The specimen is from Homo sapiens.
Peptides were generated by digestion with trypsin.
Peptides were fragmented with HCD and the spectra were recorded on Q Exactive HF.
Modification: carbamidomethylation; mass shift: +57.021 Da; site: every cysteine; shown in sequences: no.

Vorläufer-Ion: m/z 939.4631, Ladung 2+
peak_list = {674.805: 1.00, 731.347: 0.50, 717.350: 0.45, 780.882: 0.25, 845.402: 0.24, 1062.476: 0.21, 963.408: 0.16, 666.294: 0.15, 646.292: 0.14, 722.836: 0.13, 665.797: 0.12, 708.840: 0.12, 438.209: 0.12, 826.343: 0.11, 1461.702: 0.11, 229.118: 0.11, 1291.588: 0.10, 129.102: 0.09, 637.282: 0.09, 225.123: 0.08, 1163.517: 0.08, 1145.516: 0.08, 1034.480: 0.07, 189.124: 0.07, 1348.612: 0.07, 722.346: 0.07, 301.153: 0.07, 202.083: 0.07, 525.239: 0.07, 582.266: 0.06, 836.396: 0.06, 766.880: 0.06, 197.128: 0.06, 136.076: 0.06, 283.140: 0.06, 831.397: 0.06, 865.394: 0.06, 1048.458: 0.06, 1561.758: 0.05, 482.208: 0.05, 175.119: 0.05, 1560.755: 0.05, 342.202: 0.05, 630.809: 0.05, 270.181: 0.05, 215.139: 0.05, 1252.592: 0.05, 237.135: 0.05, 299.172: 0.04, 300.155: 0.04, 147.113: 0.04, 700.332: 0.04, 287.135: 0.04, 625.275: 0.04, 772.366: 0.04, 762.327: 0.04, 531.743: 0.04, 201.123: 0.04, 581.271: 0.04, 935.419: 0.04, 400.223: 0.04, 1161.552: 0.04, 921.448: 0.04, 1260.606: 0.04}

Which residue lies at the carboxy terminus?
G (glycine).

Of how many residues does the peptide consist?
17 residues in total.

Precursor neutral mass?
The neutral mass is 1876.912 Da, from (m/z − 1.00728) × 2.

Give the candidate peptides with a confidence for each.
NSVHSWDHVTQGLVELG
P(correct): 99%
Competing matches: nothing close

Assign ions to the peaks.
mz,ion
674.805,b12^2
731.347,b13^2
780.882,b14^2
845.402,b15^2
1062.476,b9
963.408,b8
666.294,b12-NH3^2
646.292,b11^2
722.836,b13-NH3^2
665.797,b12-H2O^2
438.209,b4
826.343,b7
1461.702,b13
229.118,internal VE
1291.588,b11
1163.517,b10
1145.516,b10-H2O
1034.480,a9
189.124,y2
1348.612,b12
722.346,b13-H2O^2
301.153,b3
202.083,b2
525.239,b5
582.266,b10^2
836.396,b15-H2O^2
283.140,b3-H2O
1561.758,b14 13C
482.208,b8^2
1560.755,b14
342.202,internal LVE
270.181,internal GLV
237.135,internal VH
299.172,internal QGL
300.155,y3-H2O
287.135,internal TQG
772.366,b14-NH3^2
531.743,b9^2
201.123,internal VT
935.419,a8
400.223,internal TQGL

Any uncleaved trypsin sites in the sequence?
The peptide contains none.